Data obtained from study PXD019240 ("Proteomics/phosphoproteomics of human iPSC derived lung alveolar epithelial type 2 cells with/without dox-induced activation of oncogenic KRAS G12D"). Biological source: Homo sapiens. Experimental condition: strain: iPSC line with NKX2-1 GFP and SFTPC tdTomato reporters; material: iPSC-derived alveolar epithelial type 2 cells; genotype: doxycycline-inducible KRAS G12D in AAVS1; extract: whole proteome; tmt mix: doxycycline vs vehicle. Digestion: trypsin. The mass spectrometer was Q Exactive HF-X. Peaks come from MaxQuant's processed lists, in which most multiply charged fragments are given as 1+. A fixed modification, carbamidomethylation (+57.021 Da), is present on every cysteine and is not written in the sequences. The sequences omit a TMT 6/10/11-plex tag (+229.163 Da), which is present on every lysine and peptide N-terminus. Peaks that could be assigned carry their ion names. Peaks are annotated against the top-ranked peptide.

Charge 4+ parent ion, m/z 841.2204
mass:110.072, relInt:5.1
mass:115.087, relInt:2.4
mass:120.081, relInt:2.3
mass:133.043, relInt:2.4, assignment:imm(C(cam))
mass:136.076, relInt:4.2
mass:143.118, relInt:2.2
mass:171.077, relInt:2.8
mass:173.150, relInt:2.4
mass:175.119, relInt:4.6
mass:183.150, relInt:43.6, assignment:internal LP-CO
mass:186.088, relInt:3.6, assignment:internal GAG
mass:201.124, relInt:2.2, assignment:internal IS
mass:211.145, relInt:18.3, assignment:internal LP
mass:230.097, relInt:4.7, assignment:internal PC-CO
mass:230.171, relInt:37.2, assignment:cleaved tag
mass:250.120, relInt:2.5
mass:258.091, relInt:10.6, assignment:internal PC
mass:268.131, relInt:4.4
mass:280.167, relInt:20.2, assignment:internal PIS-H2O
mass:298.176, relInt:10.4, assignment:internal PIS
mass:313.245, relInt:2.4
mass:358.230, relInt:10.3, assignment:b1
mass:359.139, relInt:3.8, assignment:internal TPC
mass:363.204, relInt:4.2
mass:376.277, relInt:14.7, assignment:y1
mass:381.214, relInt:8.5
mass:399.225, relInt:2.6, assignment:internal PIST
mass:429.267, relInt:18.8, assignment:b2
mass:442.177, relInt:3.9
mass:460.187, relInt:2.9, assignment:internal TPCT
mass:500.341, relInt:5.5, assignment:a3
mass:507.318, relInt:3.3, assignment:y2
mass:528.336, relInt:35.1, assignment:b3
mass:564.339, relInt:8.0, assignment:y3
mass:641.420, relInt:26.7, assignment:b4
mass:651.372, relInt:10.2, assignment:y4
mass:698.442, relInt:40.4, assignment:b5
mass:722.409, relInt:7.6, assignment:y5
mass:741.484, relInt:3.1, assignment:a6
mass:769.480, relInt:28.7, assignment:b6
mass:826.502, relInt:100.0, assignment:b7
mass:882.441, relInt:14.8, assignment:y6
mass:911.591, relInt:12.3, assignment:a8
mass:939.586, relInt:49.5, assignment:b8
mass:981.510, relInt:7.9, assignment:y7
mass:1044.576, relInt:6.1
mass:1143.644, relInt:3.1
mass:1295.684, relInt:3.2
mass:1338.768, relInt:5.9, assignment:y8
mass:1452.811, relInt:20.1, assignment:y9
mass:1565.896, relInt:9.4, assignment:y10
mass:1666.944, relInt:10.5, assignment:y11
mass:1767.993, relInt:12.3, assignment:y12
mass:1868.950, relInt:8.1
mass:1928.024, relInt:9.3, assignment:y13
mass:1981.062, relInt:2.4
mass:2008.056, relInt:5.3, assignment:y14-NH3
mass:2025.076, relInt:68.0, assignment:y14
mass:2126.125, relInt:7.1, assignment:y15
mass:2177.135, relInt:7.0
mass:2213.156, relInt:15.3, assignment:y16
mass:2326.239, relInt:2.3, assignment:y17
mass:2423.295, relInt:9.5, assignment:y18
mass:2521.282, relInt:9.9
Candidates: {"QAVLGAGLPISTPCTTINKVCASGMK": "99%"}
PTMs: only the fixed ones
Elemental formula: C137[13C]12H256N35[15N]3O42S3
Calculated mass: 3360.8540 Da
Precursor error: -0.5 ppm
Intensity explained: 89%
From protein: Acetyl-CoA acetyltransferase, mitochondrial (ACAT1, P24752)
Position in protein: 106-131
Organism: Homo sapiens
Observed mass: 3360.852 Da
Stretches of unproven order: none